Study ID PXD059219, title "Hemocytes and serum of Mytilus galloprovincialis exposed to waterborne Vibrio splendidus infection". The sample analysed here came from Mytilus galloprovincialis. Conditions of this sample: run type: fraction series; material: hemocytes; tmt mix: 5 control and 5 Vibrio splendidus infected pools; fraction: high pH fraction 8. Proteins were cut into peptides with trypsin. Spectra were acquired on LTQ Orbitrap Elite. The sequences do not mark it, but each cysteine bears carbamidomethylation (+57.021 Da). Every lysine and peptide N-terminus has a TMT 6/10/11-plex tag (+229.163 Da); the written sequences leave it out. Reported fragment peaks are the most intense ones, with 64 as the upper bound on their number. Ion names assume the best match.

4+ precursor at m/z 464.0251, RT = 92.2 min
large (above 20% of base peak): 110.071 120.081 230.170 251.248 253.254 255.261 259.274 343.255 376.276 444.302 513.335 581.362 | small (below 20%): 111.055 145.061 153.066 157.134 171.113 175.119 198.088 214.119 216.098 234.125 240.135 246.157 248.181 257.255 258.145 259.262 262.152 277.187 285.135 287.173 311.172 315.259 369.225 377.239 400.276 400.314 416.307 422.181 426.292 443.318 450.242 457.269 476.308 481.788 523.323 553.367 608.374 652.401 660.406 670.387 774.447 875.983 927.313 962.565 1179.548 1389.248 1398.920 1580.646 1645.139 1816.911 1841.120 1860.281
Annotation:
y1 +K 376.276
y2 +H 513.335
y3 +F 660.406
y4 +N 774.447
b1 +L 343.255
b2 +T 444.302
b3 +H 581.362
b4 +A 652.401
b2-18 426.292
b8-18 962.565
b8-18^2 481.788
a1 315.259
a2 416.307
a3 553.367
internal GS 145.061
internal IG 171.113
internal GSA-18 198.088
internal VN 214.119
internal GSA 216.098
internal IGS-18 240.135
internal IGS 258.145
internal FH 285.135
immonium H 110.071
immonium F 120.081
intact tag 230.170
Leading candidate: LTHAIGSAVNFHK [0.99]
Chemical formula: C79[13C]8H139N21[15N]2O21; Theoretical neutral mass: 1852.0725 Da; Mass error: -0.6 ppm; Share of listed intensity explained: 62%; Backbone bonds with an ion: 8 of 12; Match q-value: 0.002; Protein: Link domain-containing protein (MGAL_10B058414, A0A8B6BRW7); Species: Mytilus galloprovincialis; Precursor neutral mass: 1852.071 Da; Order taken from the database: I5-V9